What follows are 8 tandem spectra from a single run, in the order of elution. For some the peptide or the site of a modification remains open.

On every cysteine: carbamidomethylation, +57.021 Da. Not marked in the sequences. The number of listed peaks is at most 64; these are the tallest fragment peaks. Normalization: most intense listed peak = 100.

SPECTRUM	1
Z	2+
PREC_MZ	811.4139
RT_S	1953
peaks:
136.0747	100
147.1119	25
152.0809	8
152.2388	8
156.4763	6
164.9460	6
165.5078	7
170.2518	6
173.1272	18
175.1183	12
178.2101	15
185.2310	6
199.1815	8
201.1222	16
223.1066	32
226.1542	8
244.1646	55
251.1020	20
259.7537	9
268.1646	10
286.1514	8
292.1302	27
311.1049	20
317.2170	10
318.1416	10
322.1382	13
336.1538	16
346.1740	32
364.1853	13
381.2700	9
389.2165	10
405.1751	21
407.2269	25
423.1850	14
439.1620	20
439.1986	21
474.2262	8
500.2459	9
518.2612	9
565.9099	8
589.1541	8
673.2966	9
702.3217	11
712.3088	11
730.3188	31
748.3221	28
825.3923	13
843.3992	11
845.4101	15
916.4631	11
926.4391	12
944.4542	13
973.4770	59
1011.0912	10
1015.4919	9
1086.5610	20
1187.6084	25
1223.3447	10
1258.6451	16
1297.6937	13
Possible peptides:
1. ISYATLGAFM(+31.99)KYPK (more likely than not, 80%)
Explained peaks: imm Y at 136.0747, y1 at 147.1119, a2 at 173.1272, b2 at 201.1222, int(SY-28) at 223.1066, y2-18 at 226.1542, y2 at 244.1646, int(SY) at 251.1020, int(M(+31.99)K) at 292.1302, int(FM(+31.99)) at 311.1049, int(YAT-18) at 318.1416, int(SYA) at 322.1382, int(YAT) at 336.1538, b3-18 at 346.1740, b3 at 364.1853, y3-18 at 389.2165, y3 at 407.2269, int(SYAT) at 423.1850, int(GAFM(+31.99)) at 439.1620, int(FM(+31.99)K) at 439.1986, b5-18 at 518.2612, y7 at 916.4631, y8 at 973.4770, y9 at 1086.5610, y10 at 1187.6084, y11 at 1258.6451

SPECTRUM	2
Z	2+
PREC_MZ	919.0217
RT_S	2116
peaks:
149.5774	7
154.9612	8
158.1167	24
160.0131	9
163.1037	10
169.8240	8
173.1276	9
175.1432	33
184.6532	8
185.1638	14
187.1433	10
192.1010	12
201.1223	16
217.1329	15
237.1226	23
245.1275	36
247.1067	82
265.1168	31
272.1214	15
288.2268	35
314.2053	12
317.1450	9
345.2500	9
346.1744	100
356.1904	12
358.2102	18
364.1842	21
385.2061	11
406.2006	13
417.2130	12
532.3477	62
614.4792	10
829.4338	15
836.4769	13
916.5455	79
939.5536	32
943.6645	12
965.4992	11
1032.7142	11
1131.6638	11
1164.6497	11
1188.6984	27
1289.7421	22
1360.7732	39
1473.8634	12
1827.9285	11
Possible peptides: unidentified

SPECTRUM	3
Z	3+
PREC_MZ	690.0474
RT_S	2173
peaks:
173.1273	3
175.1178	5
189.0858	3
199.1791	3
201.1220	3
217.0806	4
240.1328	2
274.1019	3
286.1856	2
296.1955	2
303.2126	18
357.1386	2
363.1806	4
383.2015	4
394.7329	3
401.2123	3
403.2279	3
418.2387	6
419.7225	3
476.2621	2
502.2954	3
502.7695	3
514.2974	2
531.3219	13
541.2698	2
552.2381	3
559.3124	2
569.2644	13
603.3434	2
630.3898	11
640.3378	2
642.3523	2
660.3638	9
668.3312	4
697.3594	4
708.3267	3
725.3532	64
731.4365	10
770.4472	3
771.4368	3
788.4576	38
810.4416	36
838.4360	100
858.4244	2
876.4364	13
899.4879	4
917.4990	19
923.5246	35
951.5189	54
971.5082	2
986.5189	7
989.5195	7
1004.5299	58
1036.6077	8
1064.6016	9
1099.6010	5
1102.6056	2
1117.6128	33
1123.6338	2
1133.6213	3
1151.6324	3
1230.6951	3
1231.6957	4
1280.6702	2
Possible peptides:
1. (+26.02)-RAEGEVGLILSEGTVIDRK (more likely than not, 80%)
Explained peaks: int(LS-28) at 173.1273, int(SE-28) at 189.0858, int(LS) at 201.1220, int(SE) at 217.0806, int(SEG) at 274.1019, y2-17 at 286.1856, y2 at 303.2126, b7^2 at 363.1806, b3 at 383.2015, y7^2 at 394.7329, y3-17 at 401.2123, y3 at 418.2387, b8^2 at 419.7225, b9^2 at 476.2621, y9^2 at 502.7695, y4-17 at 514.2974, y4 at 531.3219, a5 at 541.2698, b5-17 at 552.2381, y10^2 at 559.3124, b5 at 569.2644, y5 at 630.3898, a6 at 640.3378, b6 at 668.3312, a7 at 697.3594, b7-17 at 708.3267, b7 at 725.3532, y6 at 731.4365, y7-18 at 770.4472, y7-17 at 771.4368, y7 at 788.4576, a8 at 810.4416, b8 at 838.4360, y8-18 at 899.4879, y8 at 917.4990, a9 at 923.5246, b9 at 951.5189, y9-18 at 986.5189, y9 at 1004.5299, a10 at 1036.6077, b10 at 1064.6016, y10-18 at 1099.6010, y10 at 1117.6128, a11 at 1123.6338, b11-18 at 1133.6213, b11 at 1151.6324, y11 at 1230.6951, y11 13C at 1231.6957, b12 at 1280.6702

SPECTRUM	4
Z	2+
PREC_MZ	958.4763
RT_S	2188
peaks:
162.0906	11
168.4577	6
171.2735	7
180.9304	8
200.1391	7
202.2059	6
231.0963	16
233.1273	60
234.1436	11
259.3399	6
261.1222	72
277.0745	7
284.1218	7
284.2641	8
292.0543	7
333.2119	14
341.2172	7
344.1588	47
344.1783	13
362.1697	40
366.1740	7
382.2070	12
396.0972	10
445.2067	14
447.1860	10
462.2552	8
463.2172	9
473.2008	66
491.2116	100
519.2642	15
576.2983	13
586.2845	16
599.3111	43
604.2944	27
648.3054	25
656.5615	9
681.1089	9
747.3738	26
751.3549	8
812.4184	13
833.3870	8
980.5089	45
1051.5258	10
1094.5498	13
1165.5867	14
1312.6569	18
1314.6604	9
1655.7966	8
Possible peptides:
1. (+26.02)-YATEIFANPANVHEVSK (highly likely, 90%)
Cleavages seen: 12 of 16 | Order taken from the database: Y1-A2, P9-A10, N11-V12, S16-K17
Explained peaks: a1 at 162.0906, int(TE) at 231.0963, a2 at 233.1273, y2 at 234.1436, b2 at 261.1222, y3 at 333.2119, b3-18 at 344.1588, int(TEI) at 344.1783, b3 at 362.1697, int(VHE) at 366.1740, int(PANV) at 382.2070, y4 at 462.2552, a4 at 463.2172, b4-18 at 473.2008, b4 at 491.2116, int(PANVH) at 519.2642, a5 at 576.2983, b5-18 at 586.2845, y5 at 599.3111, b5 at 604.2944, int(PANVHE) at 648.3054, b6 at 751.3549, y7 at 812.4184, b15-17^2 at 833.3870, y9 at 980.5089, y10 at 1094.5498, y11 at 1165.5867, y12 at 1312.6569

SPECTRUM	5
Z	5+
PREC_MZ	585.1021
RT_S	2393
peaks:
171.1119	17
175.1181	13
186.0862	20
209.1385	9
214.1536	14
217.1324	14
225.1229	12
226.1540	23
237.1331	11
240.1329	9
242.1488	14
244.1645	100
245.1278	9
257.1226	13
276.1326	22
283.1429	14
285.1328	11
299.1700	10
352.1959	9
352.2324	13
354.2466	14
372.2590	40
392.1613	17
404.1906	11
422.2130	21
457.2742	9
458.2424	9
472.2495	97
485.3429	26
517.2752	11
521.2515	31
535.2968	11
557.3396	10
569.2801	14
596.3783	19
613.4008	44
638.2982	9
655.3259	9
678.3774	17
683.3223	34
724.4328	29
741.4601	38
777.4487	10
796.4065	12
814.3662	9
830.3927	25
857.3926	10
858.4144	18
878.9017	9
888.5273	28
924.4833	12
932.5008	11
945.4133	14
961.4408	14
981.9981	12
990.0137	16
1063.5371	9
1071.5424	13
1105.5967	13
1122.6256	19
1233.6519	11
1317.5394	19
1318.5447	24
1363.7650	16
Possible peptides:
1. IGQVHFNFN(+0.98)GDAEKLQSFFQQIKPK (highly likely, 90%)
Cleavages seen: 14 of 24 | Order taken from the database: I1-G2, V4-H5, F6-N7, G10-K14, L15-Q16, S17-F18, P24-K25
Explained peaks: b2 at 171.1119, int(GQ) at 186.0862, int(VH-28) at 209.1385, int(LQ-28) at 214.1536, y2-18 at 226.1540, int(VH) at 237.1331, int(LQ) at 242.1488, y2 at 244.1645, int(QQ) at 257.1226, int(FQ) at 276.1326, int(HF) at 285.1328, b3 at 299.1700, y3-18 at 354.2466, y3 at 372.2590, int(FQQ) at 404.1906, int(GQVH) at 422.2130, int(KLQS) at 457.2742, y4 at 485.3429, int(FQQI) at 517.2752, b5 at 535.2968, y5-17 at 596.3783, y5 at 613.4008, y6-17 at 724.4328, y6 at 741.4601, b7 at 796.4065, y7 at 888.5273, y16^2 at 932.5008, y17^2 at 990.0137, y18^2 at 1063.5371, y9-17 at 1105.5967, y9 at 1122.6256, y10-17 at 1233.6519, y11 at 1363.7650

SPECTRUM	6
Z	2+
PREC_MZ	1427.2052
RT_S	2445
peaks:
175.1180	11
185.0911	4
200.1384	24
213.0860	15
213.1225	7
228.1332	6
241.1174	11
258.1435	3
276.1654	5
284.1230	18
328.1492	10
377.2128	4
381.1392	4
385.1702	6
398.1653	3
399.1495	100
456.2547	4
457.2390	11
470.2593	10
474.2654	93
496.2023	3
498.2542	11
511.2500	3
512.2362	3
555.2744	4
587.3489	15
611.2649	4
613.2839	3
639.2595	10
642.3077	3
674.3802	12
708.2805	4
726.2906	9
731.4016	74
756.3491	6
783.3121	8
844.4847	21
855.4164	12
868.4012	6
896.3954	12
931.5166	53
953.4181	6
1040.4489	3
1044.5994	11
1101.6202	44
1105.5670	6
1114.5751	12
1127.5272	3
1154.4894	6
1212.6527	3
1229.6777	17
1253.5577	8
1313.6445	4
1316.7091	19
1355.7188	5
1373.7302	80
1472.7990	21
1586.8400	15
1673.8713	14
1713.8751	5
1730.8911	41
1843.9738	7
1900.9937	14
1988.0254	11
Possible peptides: unassigned

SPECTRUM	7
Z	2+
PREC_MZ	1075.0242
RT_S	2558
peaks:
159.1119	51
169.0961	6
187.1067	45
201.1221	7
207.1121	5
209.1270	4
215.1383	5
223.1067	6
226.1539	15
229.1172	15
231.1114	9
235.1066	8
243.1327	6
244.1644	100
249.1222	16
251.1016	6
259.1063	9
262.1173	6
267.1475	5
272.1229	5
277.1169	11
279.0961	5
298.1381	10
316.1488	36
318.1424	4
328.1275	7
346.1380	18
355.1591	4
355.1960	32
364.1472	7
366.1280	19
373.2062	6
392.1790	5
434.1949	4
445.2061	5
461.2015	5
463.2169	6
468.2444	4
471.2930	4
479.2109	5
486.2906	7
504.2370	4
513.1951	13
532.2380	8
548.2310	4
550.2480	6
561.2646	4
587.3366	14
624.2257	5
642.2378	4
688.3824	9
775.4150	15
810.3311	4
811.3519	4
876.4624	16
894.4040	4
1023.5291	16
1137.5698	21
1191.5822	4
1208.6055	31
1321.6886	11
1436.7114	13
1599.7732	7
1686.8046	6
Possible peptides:
1. SVEFSYDLANFTSTTLEPK (highly likely, 90%)
Cleavages seen: 16 of 18 | Order taken from the database: S1-V2, P18-K19
Explained peaks: a2 at 159.1119, b2-18 at 169.0961, b2 at 187.1067, int(VE-28) at 201.1221, int(FS-28) at 207.1121, int(TL) at 215.1383, int(SY-28) at 223.1067, y2-18 at 226.1539, int(VE) at 229.1172, int(FT-18) at 231.1114, int(FS) at 235.1066, int(LE) at 243.1327, y2 at 244.1644, int(FT) at 249.1222, int(SY) at 251.1016, int(EF-18) at 259.1063, int(NF) at 262.1173, int(EF) at 277.1169, int(YD) at 279.0961, b3-18 at 298.1381, b3 at 316.1488, int(EFS-18) at 346.1380, y3-18 at 355.1960, int(EFS) at 364.1472, int(SYD) at 366.1280, y3 at 373.2062, int(YDL) at 392.1790, b4-18 at 445.2061, b4 at 463.2169, int(SYDL) at 479.2109, y4 at 486.2906, int(FSYD) at 513.1951, b5-18 at 532.2380, b5 at 550.2480, y5 at 587.3366, y6 at 688.3824, y7 at 775.4150, b7-18 at 810.3311, y8 at 876.4624, y9 at 1023.5291, y10 at 1137.5698, y11-17 at 1191.5822, y11 at 1208.6055, y12 at 1321.6886, y13 at 1436.7114, y14 at 1599.7732, y15 at 1686.8046

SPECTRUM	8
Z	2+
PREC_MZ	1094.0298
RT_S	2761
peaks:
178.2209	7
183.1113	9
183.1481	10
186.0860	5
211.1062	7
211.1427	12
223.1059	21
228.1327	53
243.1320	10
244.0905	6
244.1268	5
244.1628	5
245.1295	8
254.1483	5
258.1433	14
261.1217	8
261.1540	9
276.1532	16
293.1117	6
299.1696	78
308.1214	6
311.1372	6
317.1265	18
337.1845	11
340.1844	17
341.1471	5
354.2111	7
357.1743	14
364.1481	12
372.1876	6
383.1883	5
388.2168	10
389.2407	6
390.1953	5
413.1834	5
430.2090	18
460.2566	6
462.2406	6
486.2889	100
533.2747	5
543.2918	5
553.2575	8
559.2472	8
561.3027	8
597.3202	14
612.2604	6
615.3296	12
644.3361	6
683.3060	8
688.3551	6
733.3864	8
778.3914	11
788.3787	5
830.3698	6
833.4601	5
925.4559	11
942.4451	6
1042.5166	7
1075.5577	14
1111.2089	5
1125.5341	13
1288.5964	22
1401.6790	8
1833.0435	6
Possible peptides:
1. INAMIENIYGE(+14.02)FYEPLEK (highly likely, 90%)
Cleavages seen: 13 of 17 | Order taken from the database: I1-N2, E6-N7, G10-E11, E17-K18
Explained peaks: int(PL-28) at 183.1481, int(NA) at 186.0860, b2-17 at 211.1062, int(PL) at 211.1427, b2 at 228.1327, int(IE) at 243.1320, int(EN) at 244.0905, int(MI) at 245.1295, y2-18 at 258.1433, y2 at 276.1532, int(YE) at 293.1117, b3 at 299.1696, int(FY) at 311.1372, int(NAM) at 317.1265, int(EPL) at 340.1844, int(IEN) at 357.1743, int(YGE(+14.02)) at 364.1481, y3 at 389.2407, b4-17 at 413.1834, b4 at 430.2090, y4 at 486.2889, b5 at 543.2918, y5-18 at 597.3202, y5 at 615.3296, y6 at 778.3914, y7 at 925.4559, y9 at 1125.5341, y10 at 1288.5964, y11 at 1401.6790

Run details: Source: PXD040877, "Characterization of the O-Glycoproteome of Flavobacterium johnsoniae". Sampled organism(s): Flavobacterium johnsoniae UW101. Recorded for this sample: strain: UW101; material: soluble fraction; extract: SDS-PAGE gel bands, trypsin digest. Protein digestion was performed with trypsin. Note that the instrument was Orbitrap Fusion Lumos.